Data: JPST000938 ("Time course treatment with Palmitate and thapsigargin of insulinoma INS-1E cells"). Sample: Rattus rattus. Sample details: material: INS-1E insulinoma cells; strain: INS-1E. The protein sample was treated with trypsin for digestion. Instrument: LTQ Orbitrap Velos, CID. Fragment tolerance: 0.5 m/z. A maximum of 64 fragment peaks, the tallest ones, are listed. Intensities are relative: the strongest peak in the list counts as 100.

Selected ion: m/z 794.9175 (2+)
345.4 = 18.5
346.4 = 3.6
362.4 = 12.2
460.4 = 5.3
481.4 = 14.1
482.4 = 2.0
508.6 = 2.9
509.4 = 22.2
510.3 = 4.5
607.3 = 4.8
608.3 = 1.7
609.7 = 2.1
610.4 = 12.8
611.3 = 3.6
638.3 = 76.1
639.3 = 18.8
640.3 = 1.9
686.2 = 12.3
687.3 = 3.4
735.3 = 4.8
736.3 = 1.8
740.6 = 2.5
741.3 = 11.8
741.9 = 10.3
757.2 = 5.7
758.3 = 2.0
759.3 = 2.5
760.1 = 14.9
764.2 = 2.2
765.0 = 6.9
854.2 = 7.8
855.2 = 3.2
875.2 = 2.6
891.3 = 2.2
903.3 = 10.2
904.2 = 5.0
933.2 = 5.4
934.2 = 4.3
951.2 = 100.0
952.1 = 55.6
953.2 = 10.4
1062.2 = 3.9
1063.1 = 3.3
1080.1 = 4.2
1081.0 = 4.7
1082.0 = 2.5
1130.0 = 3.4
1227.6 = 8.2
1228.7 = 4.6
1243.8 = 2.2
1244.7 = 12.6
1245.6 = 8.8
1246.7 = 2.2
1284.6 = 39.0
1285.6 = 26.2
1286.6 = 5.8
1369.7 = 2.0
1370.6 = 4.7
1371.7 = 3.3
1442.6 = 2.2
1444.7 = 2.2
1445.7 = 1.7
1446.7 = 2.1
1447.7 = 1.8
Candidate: (itraq8)-GFEPPAPEDLGR, very strong
Mods: an iTRAQ 8-plex tag on the N-terminus
Elemental formula: C64[13C]7H109N18[15N]O22
Monoisotopic mass: 1587.8200 Da
Mass error: +0.3 ppm
Share of listed intensity explained: 65%
Backbone bonds with an ion: 8 of 11
What each peak is:
y3: 345.4
b1: 362.4
y4: 460.4
a2: 481.4
b2: 509.4
b2 isotope: 510.3
a3: 610.4
b3: 638.3
b3 isotope: 639.3
y6: 686.2
y6 isotope: 687.3
b4: 735.3
b4 isotope: 736.3
y7: 757.2
y7 isotope: 758.3
b6: 903.3
b6 isotope: 904.2
y9: 951.2
y9 isotope: 952.1
y11: 1227.6
y11 isotope: 1228.7
b9: 1244.7
b9 isotope: 1245.6